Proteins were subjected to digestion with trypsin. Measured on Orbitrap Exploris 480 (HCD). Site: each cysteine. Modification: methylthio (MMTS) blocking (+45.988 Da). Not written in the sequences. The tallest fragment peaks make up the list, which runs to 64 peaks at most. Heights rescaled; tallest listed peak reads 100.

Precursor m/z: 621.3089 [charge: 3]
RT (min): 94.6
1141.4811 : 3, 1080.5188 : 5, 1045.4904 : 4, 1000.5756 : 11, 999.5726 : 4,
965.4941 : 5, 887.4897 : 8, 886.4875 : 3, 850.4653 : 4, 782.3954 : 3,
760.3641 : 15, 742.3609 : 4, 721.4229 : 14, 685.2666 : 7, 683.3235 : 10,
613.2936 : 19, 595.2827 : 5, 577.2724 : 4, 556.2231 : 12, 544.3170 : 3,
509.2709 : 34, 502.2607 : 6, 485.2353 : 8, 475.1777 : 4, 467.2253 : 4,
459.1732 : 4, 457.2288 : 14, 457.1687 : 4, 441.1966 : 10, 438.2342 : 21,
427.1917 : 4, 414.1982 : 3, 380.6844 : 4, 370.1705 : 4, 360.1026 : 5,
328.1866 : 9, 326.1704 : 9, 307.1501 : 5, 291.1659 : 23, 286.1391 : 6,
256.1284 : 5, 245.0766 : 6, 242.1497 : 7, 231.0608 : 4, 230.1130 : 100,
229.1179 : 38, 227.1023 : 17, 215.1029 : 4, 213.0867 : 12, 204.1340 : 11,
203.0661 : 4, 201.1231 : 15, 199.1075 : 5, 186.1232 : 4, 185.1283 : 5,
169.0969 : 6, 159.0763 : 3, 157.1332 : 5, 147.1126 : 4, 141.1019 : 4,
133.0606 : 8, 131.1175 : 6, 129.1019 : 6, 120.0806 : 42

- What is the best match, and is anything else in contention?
  VEVEPEVDDEVIAFSGK
Conf.: 90%
Other candidates: n/a

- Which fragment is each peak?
  y_1 = 147.1126, y_2 = 204.1340, y_3 = 291.1659, y_4 = 438.2342, y_5 = 509.2709, y_7 = 721.4229, y_8 = 850.4653, y_9 = 965.4941, y_10 = 1080.5188, b_2 = 229.1179, b_3 = 328.1866, b_4 = 457.2288, b_6 = 683.3235, b_7 = 782.3954, b_10 = 1141.4811, y_1-H2O = 129.1019, y_2-H2O = 186.1232, a_2 = 201.1231, internal VEP = 326.1704, internal DDE = 360.1026, internal PEVD = 441.1966, internal EVDD = 459.1732, internal PEVDD = 556.2231, internal PEVDDE = 685.2666, F immonium = 120.0806